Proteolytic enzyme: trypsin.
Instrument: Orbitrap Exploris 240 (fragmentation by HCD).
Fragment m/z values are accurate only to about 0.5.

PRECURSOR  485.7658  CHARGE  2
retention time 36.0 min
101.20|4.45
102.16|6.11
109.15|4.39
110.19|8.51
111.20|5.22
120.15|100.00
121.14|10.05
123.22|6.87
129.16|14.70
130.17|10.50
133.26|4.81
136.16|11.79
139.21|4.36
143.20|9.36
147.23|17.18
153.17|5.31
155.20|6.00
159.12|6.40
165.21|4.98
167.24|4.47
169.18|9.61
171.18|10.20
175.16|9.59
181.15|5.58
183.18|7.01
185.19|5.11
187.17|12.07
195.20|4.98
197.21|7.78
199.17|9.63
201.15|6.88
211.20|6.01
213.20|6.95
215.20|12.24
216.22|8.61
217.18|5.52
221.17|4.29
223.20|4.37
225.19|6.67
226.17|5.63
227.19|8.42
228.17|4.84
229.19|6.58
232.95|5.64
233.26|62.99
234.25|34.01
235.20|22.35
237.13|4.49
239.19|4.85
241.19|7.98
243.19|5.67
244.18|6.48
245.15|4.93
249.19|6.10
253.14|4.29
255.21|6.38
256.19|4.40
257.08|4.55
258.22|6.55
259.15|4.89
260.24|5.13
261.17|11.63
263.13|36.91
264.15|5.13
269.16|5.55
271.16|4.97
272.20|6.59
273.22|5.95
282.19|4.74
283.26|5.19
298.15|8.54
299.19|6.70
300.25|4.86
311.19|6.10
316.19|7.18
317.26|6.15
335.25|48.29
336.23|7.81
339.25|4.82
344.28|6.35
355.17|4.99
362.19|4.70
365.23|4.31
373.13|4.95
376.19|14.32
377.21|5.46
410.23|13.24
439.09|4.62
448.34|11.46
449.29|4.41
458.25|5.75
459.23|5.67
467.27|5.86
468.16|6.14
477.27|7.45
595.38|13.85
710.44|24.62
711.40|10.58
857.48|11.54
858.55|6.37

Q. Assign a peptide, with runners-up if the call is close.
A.
1. LFDFITSK, almost certain, 99%

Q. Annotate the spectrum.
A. y1 147.23 | y3 335.25 | y4 448.34 | y5 595.38 | y5++ 298.15 | y6 710.44 | y7 857.48 | b2 261.17 | b3 376.19 | y1-H2O 129.16 | b2-H2O 243.19 | a2 233.26 | immonium F 120.15 | y4 iso1 449.29 | y6 iso1 711.40 | y7 iso1 858.55

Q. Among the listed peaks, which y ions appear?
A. y1, y3, y4, y5, y6 and y7.